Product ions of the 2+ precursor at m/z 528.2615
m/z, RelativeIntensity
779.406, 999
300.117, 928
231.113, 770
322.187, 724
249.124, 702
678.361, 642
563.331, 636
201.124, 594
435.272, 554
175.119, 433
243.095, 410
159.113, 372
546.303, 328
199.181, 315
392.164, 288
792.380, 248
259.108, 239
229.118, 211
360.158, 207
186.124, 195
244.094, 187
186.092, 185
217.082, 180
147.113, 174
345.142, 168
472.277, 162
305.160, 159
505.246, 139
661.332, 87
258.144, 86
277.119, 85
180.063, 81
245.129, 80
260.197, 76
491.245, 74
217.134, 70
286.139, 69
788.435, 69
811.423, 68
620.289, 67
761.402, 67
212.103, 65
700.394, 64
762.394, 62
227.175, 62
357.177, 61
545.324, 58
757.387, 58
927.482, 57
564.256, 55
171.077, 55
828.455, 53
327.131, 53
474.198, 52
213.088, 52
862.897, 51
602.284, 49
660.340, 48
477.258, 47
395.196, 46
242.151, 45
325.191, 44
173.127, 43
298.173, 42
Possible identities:
- EFTDQIFR (secure, 99%)
PTMs: none
Formula: C48H70N12O15
Bonds covered: 6 of 7
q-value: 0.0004
Order not fixed by the main ion series: E1-F2
Interpreted peaks: y1 at 175.119, int(TD) at 217.082, int(QI) at 242.151, int(DQ) at 244.094, a2 at 249.124, b2-18 at 259.108, b2 at 277.119, y2-17 at 305.160, y2 at 322.187, int(TDQ-18) at 327.131, int(TDQ) at 345.142, int(DQI) at 357.177, b3-18 at 360.158, y3 at 435.272, y4-18 at 545.324, y4-17 at 546.303, y4 at 563.331, y5-17 at 661.332, y5 at 678.361, y6-18 at 761.402, y6 at 779.406

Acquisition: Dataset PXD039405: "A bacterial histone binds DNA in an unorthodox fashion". The sample: organism: Bdellovibrio bacteriovorus; material: cells; extract: whole cell extract; method: Q Exactive, HCD, 120 min gradient. Protein cleavage by trypsin. Fragmented using HCD.